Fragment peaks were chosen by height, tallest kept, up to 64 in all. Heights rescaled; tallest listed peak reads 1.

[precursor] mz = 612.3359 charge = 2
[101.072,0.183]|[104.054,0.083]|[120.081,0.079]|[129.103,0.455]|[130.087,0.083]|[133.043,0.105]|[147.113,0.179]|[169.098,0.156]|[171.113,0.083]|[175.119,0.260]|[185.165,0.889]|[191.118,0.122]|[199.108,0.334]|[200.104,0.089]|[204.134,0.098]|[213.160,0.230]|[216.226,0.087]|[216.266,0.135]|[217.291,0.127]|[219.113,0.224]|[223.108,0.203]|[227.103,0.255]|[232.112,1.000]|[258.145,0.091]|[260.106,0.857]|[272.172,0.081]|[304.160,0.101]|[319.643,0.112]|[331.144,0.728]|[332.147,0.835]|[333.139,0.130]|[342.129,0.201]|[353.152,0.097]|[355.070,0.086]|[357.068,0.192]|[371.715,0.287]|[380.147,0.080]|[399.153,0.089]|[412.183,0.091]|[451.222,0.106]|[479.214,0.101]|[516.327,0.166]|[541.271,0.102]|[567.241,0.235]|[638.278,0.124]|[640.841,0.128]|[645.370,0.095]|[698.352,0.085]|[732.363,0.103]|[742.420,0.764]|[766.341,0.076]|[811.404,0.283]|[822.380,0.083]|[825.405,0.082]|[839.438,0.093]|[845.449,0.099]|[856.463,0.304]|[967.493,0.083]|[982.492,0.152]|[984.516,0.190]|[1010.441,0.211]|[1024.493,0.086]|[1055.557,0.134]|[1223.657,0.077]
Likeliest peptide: PAAQNPENVKR (very likely, 90%)
Modified residues: none; Chemical formula: C51H86N18O17; Calculated monoisotopic mass: 1222.6418 Da; Error: +12.6 ppm; Bonds covered: 8 of 10; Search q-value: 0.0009; Measured neutral mass: 1222.657 Da; Specificity: one end was not made by the enzyme
Peak assignments: 101.072 (imm Q), 169.098 (b(2)), 175.119 (y(1)), 371.715 (y(6)^2), 516.327 (y(4)), 645.370 (y(5)), 742.420 (y(6)), 822.380 (b(8)), 839.438 (y(7)-17), 856.463 (y(7)), 967.493 (y(8)-17), 984.516 (y(8)), 1055.557 (y(9)), 1223.657 (parent)

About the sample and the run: The sample originates from Homo sapiens. Sample conditions: material: brain tissue; clinical group: idiopathic Parkinson's disease. The digest was prepared with trypsin. Setup: Q Exactive HF, HCD.